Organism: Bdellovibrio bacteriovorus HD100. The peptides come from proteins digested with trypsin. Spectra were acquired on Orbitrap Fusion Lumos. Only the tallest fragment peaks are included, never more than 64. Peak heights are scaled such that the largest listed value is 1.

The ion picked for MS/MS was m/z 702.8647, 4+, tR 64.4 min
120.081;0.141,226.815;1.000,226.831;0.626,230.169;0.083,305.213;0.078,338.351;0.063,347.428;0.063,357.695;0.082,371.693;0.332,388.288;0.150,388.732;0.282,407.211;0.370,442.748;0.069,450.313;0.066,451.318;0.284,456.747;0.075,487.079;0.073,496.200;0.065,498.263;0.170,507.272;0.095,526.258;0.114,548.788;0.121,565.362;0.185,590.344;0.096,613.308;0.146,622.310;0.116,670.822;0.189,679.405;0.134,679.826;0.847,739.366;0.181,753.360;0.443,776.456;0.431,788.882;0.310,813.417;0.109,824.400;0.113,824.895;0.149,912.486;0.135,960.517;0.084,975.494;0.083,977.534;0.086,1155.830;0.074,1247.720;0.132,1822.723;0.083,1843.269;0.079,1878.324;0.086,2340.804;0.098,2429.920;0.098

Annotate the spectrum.
451.318: y1, 565.362: y2, 679.405: y3, 776.456: y4, 388.732: y4 2+, 977.534: y6, 371.693: b4 2+, 813.417: b5, 407.211: b5 2+, 912.486: b6, 456.747: b6 2+, 507.272: b7 2+, 622.310: b9 2+, 679.826: b10 2+, 753.360: b11 2+, 788.882: b12 2+, 824.400: b13 2+, 960.517: y6-NH3, 498.263: b7-H2O 2+, 548.788: b8-H2O 2+, 613.308: b9-H2O 2+, 670.822: b10-H2O 2+, 120.081: imm F, 305.213: whole tag, 824.895: b13 2+ 13C

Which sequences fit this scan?
(tmtpro)-HDGQAVTTEDFAAAISNPNNK(tmtpro)
Match confidence: confident, 99%

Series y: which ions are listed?
y1, y2, y3, y4 and y6.

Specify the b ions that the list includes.
b4, b5, b6, b7, b9, b10, b11, b12 and b13.